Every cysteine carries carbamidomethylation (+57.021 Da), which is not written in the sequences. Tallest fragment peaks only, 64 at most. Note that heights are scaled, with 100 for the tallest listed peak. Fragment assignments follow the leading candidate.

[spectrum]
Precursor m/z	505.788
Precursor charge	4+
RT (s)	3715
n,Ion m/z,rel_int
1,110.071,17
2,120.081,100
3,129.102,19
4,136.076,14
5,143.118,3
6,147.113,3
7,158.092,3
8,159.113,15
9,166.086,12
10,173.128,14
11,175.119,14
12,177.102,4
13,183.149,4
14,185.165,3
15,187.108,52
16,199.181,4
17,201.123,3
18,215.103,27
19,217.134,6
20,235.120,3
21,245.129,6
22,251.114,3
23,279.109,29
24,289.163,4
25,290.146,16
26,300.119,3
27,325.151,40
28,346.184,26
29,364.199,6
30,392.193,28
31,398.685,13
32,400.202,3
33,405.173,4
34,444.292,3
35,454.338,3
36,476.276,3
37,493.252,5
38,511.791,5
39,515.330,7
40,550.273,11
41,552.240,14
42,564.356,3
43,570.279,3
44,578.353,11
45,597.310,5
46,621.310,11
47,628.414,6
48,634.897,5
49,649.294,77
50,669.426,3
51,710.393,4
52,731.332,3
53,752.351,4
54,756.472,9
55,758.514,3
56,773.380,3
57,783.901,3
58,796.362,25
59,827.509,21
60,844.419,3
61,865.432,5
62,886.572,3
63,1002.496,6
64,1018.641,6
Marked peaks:
- 110.071: imm H
- 120.081: imm F
- 158.092: y1-NH3
- 175.119: y1
- 289.163: y3
- 346.184: y4
- 454.338: b4
- 493.252: y5
- 550.273: y6
- 570.279: y11 2+
- 578.353: b11 2+
- 621.310: y7
- 634.897: b12 2+
- 669.426: b7
- 752.351: y8
- 783.901: y16 2+
- 865.432: y9
- 1002.496: y10
- 1018.641: b10
Peptide matches:
* KVILTGGIVHHLMAGFGGGR | 0.99
Calculated monoisotopic mass: 2019.1200 Da
Share of listed intensity explained: 31%
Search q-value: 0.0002
Measured neutral mass: 2019.123 Da
Residues whose order the peaks leave open: K1-L4, T5-G7, I8-V9

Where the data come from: Protease: trypsin. The instrument in this experiment was Orbitrap Exploris 480; ions were fragmented by HCD.